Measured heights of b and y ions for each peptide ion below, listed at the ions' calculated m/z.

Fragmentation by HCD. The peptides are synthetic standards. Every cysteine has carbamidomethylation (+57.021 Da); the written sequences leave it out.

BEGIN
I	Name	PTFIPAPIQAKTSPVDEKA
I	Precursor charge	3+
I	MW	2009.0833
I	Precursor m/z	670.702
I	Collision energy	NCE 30
Mz 199.1077 Int 22 b(2); Mz 218.1499 Int 10 y(2); Mz 346.1761 Int 54 b(3); Mz 347.1925 Int 16 y(3); Mz 459.2602 Int 19 b(4); Mz 462.2195 Int 4 y(4); Mz 556.3130 Int 2 b(5); Mz 587.3091 Int 3 y(11) 2+;
Mz 627.3501 Int 8 b(6); Mz 658.3406 Int 7 y(6); Mz 692.3776 Int 42 y(13) 2+; Mz 727.8961 Int 7 y(14) 2+; Mz 745.3727 Int 4 y(7); Mz 776.4225 Int 100 y(15) 2+; Mz 832.4564 Int 2 b(16) 2+; Mz 832.9645 Int 12 y(16) 2+;
Mz 846.4203 Int 7 y(8); Mz 906.4987 Int 7 y(17) 2+; Mz 957.0226 Int 4 y(18) 2+; Mz 1173.6110 Int 3 y(11); Mz 1286.6951 Int 1 y(12); Mz 1383.7478 Int 4 y(13); Mz 1551.8376 Int 2 y(15)
END

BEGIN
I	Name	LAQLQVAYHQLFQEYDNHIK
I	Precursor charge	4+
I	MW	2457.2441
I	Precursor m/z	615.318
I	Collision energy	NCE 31
Mz 147.1128 Int 29 y(1); Mz 185.1284 Int 100 b(2); Mz 256.1530 Int 6 y(4) 2+; Mz 260.1969 Int 47 y(2); Mz 313.1870 Int 84 b(3); Mz 313.6665 Int 6 y(5) 2+; Mz 395.1981 Int 25 y(6) 2+; Mz 397.2558 Int 17 y(3);
Mz 426.2711 Int 12 b(4); Mz 459.7194 Int 5 y(7) 2+; Mz 511.2987 Int 53 y(4); Mz 512.7823 Int 3 b(9) 2+; Mz 524.5916 Int 4 y(12) 3+; Mz 554.3297 Int 8 b(5); Mz 576.8116 Int 22 b(10) 2+; Mz 578.9460 Int 4 y(13) 3+;
Mz 597.2829 Int 23 y(9) 2+; Mz 602.6251 Int 8 y(14) 3+; Mz 626.3256 Int 64 y(5); Mz 633.3537 Int 10 b(11) 2+; Mz 635.6478 Int 6 y(15) 3+; Mz 653.3981 Int 5 b(6); Mz 653.8250 Int 4 y(10) 2+; Mz 706.8879 Int 2 b(12) 2+;
Mz 716.0287 Int 4 y(17) 3+; Mz 717.8542 Int 8 y(11) 2+; Mz 771.3868 Int 6 b(19) 3+; Mz 786.3837 Int 29 y(12) 2+; Mz 789.3890 Int 96 y(6); Mz 867.9153 Int 18 y(13) 2+; Mz 903.4339 Int 51 y(14) 2+; Mz 918.4316 Int 77 y(7);
Mz 952.9681 Int 57 y(15) 2+; Mz 1016.9974 Int 26 y(16) 2+; Mz 1024.5575 Int 3 b(9); Mz 1046.4901 Int 39 y(8); Mz 1073.5394 Int 27 y(17) 2+; Mz 1152.6160 Int 6 b(10); Mz 1193.5586 Int 36 y(9); Mz 1265.7001 Int 5 b(11);
Mz 1306.6426 Int 20 y(10); Mz 1412.7686 Int 2 b(12); Mz 1434.7012 Int 11 y(11); Mz 1571.7601 Int 3 y(12)
END

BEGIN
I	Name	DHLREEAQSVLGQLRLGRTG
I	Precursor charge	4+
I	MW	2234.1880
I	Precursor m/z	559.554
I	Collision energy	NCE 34
Mz 177.0870 Int 2 y(2); Mz 253.0931 Int 59 b(2); Mz 261.6428 Int 5 b(4) 2+; Mz 326.1641 Int 6 b(5) 2+; Mz 357.5525 Int 2 y(10) 3+; Mz 366.1772 Int 6 b(3); Mz 386.7430 Int 1 y(7) 2+; Mz 390.2096 Int 4 y(4);
Mz 390.6854 Int 32 b(6) 2+; Mz 426.2039 Int 28 b(7) 2+; Mz 450.7723 Int 2 y(8) 2+; Mz 462.2722 Int 1 y(13) 3+; Mz 479.2831 Int 49 y(9) 2+; Mz 490.2332 Int 33 b(8) 2+; Mz 503.2936 Int 5 y(5); Mz 522.2783 Int 2 b(4);
Mz 533.7493 Int 20 b(9) 2+; Mz 535.8251 Int 100 y(10) 2+; Mz 583.2834 Int 3 b(10) 2+; Mz 585.3593 Int 41 y(11) 2+; Mz 624.0133 Int 18 y(17) 3+; Mz 628.8753 Int 96 y(12) 2+; Mz 661.7080 Int 62 y(18) 3+; Mz 692.9046 Int 20 y(13) 2+;
Mz 728.4232 Int 7 y(14) 2+; Mz 780.3635 Int 6 b(6); Mz 792.9445 Int 1 y(15) 2+; Mz 851.4006 Int 10 b(7); Mz 857.4658 Int 2 y(16) 2+; Mz 979.4592 Int 2 b(8); Mz 1066.4912 Int 1 b(9)
END

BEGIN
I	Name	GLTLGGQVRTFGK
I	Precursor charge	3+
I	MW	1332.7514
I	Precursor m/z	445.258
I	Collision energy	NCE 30
Mz 147.1128 Int 8 y(1); Mz 171.1128 Int 18 b(2); Mz 204.1343 Int 9 y(2); Mz 272.1605 Int 11 b(3); Mz 351.2027 Int 2 y(3); Mz 418.2429 Int 3 y(7) 2+; Mz 446.7536 Int 11 y(8) 2+; Mz 452.2504 Int 3 y(4);
Mz 475.2643 Int 100 y(9) 2+; Mz 531.8063 Int 36 y(10) 2+; Mz 565.8195 Int 1 b(11) 2+; Mz 582.3302 Int 28 y(11) 2+; Mz 608.3515 Int 7 y(5); Mz 707.4199 Int 8 y(6); Mz 835.4785 Int 2 y(7); Mz 892.4999 Int 4 y(8);
Mz 949.5214 Int 28 y(9)
END

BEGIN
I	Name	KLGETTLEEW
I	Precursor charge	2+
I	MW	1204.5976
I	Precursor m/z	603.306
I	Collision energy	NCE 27
Mz 205.0972 Int 88 y(1); Mz 242.1863 Int 2 b(2); Mz 334.1397 Int 15 y(2); Mz 428.2504 Int 7 b(4); Mz 436.7398 Int 3 b(8) 2+; Mz 463.1823 Int 4 y(3); Mz 501.2611 Int 3 b(9) 2+; Mz 529.2980 Int 5 b(5);
Mz 576.2664 Int 2 y(4); Mz 630.3457 Int 11 b(6); Mz 743.4298 Int 31 b(7); Mz 778.3618 Int 1 y(6); Mz 872.4724 Int 62 b(8); Mz 1001.5150 Int 100 b(9)
END

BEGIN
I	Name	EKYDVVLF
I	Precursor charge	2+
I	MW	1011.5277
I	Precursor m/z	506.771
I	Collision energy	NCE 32
Mz 166.0863 Int 100 y(1); Mz 258.1448 Int 11 b(2); Mz 279.1703 Int 51 y(2); Mz 536.2351 Int 9 b(4); Mz 635.3035 Int 29 b(5); Mz 734.3719 Int 33 b(6)
END

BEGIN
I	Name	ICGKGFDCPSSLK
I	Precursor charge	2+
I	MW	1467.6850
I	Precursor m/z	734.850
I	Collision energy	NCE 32
Mz 147.1128 Int 25 y(1); Mz 260.1969 Int 13 y(2); Mz 274.1220 Int 40 b(2); Mz 331.1435 Int 10 b(3); Mz 347.2289 Int 14 y(3); Mz 434.2609 Int 6 y(4); Mz 459.2384 Int 6 b(4); Mz 469.6966 Int 3 b(8) 2+;
Mz 516.2599 Int 8 b(5); Mz 531.3137 Int 40 y(5); Mz 561.7390 Int 1 b(10) 2+; Mz 569.7817 Int 15 y(10) 2+; Mz 598.2924 Int 25 y(11) 2+; Mz 605.2550 Int 2 b(11) 2+; Mz 663.3283 Int 5 b(6); Mz 678.3077 Int 100 y(12) 2+;
Mz 691.3444 Int 53 y(6); Mz 778.3552 Int 12 b(7); Mz 806.3713 Int 23 y(7); Mz 938.3859 Int 11 b(8); Mz 953.4397 Int 19 y(8); Mz 1010.4612 Int 95 y(9); Mz 1138.5562 Int 11 y(10); Mz 1195.5776 Int 62 y(11);
Mz 1322.5868 Int 4 b(12); Mz 1355.6083 Int 6 y(12)
END

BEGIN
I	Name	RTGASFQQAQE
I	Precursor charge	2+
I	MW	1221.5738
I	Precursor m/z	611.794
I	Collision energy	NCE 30
Mz 148.0604 Int 26 y(1); Mz 258.1561 Int 5 b(2); Mz 276.1190 Int 52 y(2); Mz 310.6612 Int 9 b(6) 2+; Mz 315.1775 Int 3 b(3); Mz 347.1561 Int 18 y(3); Mz 374.6905 Int 57 b(7) 2+; Mz 386.2146 Int 25 b(4);
Mz 438.7198 Int 65 b(8) 2+; Mz 473.2467 Int 44 b(5); Mz 474.2383 Int 62 b(9) 2+; Mz 475.2147 Int 9 y(4); Mz 538.2676 Int 5 b(10) 2+; Mz 603.2733 Int 7 y(5); Mz 620.3151 Int 67 b(6); Mz 748.3737 Int 97 b(7);
Mz 876.4323 Int 90 b(8); Mz 947.4694 Int 100 b(9); Mz 1075.5280 Int 16 b(10)
END

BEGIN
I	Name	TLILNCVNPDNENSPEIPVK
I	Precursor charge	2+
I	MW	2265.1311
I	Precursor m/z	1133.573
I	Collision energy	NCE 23
Mz 147.1128 Int 3 y(1); Mz 215.1390 Int 3 b(2); Mz 328.2231 Int 10 b(3); Mz 343.2340 Int 100 y(3); Mz 441.3072 Int 9 b(4); Mz 456.3181 Int 8 y(4); Mz 555.3501 Int 4 b(5); Mz 682.4134 Int 27 y(6);
Mz 715.3807 Int 3 b(6); Mz 769.4454 Int 4 y(7); Mz 814.4492 Int 16 b(7); Mz 883.4883 Int 9 y(8); Mz 913.4229 Int 9 y(16) 2+; Mz 928.4921 Int 28 b(8); Mz 969.9649 Int 20 y(17) 2+; Mz 1012.5309 Int 3 y(9);
Mz 1126.5739 Int 9 y(10); Mz 1241.6008 Int 3 y(11); Mz 1338.6536 Int 56 y(12); Mz 1452.6965 Int 25 y(13); Mz 1551.7649 Int 4 y(14); Mz 1711.7955 Int 3 y(15)
END

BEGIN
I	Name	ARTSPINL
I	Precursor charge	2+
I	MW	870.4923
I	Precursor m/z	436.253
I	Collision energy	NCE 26
Mz 132.1019 Int 20 y(1); Mz 208.6162 Int 1 b(4) 2+; Mz 246.1448 Int 34 y(2); Mz 257.1426 Int 42 b(5) 2+; Mz 313.6847 Int 5 b(6) 2+; Mz 370.7061 Int 8 b(7) 2+; Mz 416.2252 Int 33 b(4); Mz 456.2816 Int 2 y(4);
Mz 513.2780 Int 4 b(5); Mz 626.3621 Int 100 b(6); Mz 740.4050 Int 48 b(7)
END

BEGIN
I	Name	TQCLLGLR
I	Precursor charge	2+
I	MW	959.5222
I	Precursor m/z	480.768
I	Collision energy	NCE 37
Mz 175.1190 Int 38 y(1); Mz 230.1135 Int 29 b(2); Mz 288.2030 Int 7 y(2); Mz 345.2245 Int 36 y(3); Mz 390.1442 Int 7 b(3); Mz 458.3085 Int 42 y(4); Mz 571.3926 Int 33 y(5); Mz 731.4233 Int 100 y(6);
Mz 859.4818 Int 4 y(7)
END

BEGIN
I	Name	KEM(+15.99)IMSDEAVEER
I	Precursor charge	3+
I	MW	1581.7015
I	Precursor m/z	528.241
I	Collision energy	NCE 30
Mz 175.1190 Int 22 y(1); Mz 258.1448 Int 3 b(2); Mz 266.6399 Int 9 y(4) 2+; Mz 302.1585 Int 5 y(5) 2+; Mz 304.1616 Int 32 y(2); Mz 325.1560 Int 5 b(5) 2+; Mz 368.6721 Int 3 b(6) 2+; Mz 405.1802 Int 7 b(3);
Mz 426.1855 Int 2 b(7) 2+; Mz 433.2041 Int 100 y(3); Mz 490.7068 Int 4 b(8) 2+; Mz 518.2643 Int 45 b(4); Mz 532.2725 Int 95 y(4); Mz 603.3097 Int 73 y(5); Mz 649.3048 Int 25 b(5); Mz 732.3522 Int 22 y(6);
Mz 736.3368 Int 7 b(6); Mz 847.3792 Int 9 y(7); Mz 851.3638 Int 34 b(7); Mz 934.4113 Int 14 y(8); Mz 980.4064 Int 29 b(8); Mz 1051.4435 Int 19 b(9)
END